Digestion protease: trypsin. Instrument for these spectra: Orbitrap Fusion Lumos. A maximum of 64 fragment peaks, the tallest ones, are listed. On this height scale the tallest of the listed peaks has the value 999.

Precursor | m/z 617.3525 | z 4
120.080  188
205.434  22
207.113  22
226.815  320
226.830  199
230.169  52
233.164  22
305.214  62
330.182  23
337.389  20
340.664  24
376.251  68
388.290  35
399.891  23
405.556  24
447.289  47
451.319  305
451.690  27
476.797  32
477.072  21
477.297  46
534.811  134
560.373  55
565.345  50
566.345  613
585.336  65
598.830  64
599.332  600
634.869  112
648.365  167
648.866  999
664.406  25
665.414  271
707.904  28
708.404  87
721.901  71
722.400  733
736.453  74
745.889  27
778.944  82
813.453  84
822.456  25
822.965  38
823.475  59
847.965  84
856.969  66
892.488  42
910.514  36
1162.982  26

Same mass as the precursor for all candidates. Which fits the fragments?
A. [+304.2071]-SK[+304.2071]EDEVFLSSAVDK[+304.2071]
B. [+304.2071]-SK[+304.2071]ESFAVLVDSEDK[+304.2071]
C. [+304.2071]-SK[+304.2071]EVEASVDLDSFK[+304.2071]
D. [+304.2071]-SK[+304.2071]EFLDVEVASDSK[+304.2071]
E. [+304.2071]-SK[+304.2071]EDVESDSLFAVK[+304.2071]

A.

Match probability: 99%
Explained peaks:
y1 +K[+304.2071] 451.319
y2 +D 566.345
y3 +V 665.414
y4 +A 736.453
y5 +S 823.475
y6 +S 910.514
b3^2+ +[+304.2071]-SK[+304.2071]E 477.297
b4^2+ +D 534.811
b5^2+ +E 599.332
b6^2+ +V 648.866
b7^2+ +F 722.400
b8^2+ +L 778.944
b9^2+ +S 822.456
b9-H2O^2+ 813.453
b10-H2O^2+ 856.969
b11-H2O^2+ 892.488
immonium F 120.080
whole tag 305.214